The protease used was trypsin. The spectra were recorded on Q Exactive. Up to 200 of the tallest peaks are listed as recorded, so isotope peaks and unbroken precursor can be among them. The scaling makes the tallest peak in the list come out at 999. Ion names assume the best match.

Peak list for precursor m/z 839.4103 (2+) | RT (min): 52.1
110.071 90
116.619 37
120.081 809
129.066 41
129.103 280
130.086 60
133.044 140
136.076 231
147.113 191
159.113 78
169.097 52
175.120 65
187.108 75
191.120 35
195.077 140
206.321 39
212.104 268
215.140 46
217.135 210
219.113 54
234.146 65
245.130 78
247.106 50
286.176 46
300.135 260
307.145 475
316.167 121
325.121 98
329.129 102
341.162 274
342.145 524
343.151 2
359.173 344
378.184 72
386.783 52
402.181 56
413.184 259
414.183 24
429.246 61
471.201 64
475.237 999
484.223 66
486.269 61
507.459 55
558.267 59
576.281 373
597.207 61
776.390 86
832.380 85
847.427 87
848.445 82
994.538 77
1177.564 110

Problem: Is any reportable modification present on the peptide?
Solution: Yes: carbamidomethylation on C7 and carbamidomethylation on C15.

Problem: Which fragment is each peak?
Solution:
147.11  y1+
307.15  y2+
378.18  y3+
475.24  y4+
576.28  y5+
776.39  y7+
847.43  y8+
1177.56  y11+
212.10  b2+
359.17  b3+
558.27  b6+
129.10  y1-H2O+
130.09  y1-NH3+
195.08  b2-NH3+
341.16  b3-H2O+
342.15  b3-NH3+
413.18  b4-NH3+
484.22  b5-NH3+
129.07  internal AG
169.10  internal PA
191.12  internal FA-CO
215.14  internal IT
217.14  internal PF-CO
219.11  internal FA
245.13  internal PF
316.17  internal PFA
329.13  internal PAC[Carbamidomethyl]
402.18  internal AGC[Carbamidomethyl]I
120.08  F immonium
133.04  C(cam) immonium
343.15  b3-NH3+ M+1

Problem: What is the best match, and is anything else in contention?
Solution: NPFAAGC[Carbamidomethyl]IASITPAC[Carbamidomethyl]K
Match confidence: firm

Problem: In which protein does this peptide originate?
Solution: M3 family oligoendopeptidase (FUT82_00080, A0AAF1DB94, Treponema phagedenis), residues 550 to 565 (not unique: other genes encoding it, 1).

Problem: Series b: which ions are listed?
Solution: b2, b3 and b6.

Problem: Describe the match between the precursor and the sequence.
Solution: Since the calculated m/z is 839.4080, the error works out to +2.7 ppm.